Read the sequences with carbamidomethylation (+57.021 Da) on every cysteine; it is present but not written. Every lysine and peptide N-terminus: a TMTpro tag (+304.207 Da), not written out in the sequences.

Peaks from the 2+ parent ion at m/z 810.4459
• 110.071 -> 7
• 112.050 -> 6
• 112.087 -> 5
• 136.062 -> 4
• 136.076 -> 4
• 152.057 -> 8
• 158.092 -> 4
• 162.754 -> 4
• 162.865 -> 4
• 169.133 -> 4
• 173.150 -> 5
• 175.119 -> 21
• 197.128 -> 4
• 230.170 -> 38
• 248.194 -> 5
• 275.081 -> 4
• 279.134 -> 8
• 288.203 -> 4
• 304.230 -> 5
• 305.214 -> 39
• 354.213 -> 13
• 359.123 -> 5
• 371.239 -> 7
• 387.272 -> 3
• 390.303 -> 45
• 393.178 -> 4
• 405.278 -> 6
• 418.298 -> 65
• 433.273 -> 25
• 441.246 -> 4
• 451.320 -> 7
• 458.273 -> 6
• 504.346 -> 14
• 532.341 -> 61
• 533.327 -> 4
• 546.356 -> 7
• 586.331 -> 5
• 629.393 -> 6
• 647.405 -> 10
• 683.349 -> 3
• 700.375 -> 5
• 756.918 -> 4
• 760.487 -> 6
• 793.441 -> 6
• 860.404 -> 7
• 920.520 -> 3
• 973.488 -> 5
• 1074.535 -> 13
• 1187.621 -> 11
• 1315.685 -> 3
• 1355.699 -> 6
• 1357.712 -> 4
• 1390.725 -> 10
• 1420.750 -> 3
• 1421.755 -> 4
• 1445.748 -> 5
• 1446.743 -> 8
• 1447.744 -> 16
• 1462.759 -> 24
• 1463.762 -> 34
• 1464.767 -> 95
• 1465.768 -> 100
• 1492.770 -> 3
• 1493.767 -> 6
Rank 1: QITICNQSPVR
Probability correct: 99%
Alternatives: none in contention
Modified residues: only the fixed ones; Elemental formula: C62[13C]7H119N19[15N]2O21S; Error: -0.8 ppm; Backbone bonds with an ion: 9 of 10; Protein: Cadherin-3 (CDH3, P22223); Taxon: Homo sapiens
Peak labels: 175.12: y1+; 371.24: y3+; 458.27: y4+; 586.33: y5+; 700.38: y6+; 860.40: y7+; 973.49: y8+; 1074.54: y9+; 1187.62: y10+; 433.27: b1+; 546.36: b2+; 647.41: b3+; 760.49: b4+; 920.52: b5+; 158.09: y1-NH3+; 354.21: y3-NH3+; 441.25: y4-NH3+; 683.35: y6-NH3+; 629.39: b3-H2O+; 405.28: a1+; 112.09: imm R-NH3; 305.21: intact tag

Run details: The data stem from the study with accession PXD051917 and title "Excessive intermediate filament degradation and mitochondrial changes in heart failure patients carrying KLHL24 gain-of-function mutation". Source species: Homo sapiens. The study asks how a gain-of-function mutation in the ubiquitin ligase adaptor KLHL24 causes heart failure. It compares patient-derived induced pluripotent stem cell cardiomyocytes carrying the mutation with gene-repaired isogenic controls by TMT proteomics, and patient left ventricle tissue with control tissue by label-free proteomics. Digested with trypsin. MS instrument: Orbitrap Exploris 480 | fragmentation: HCD.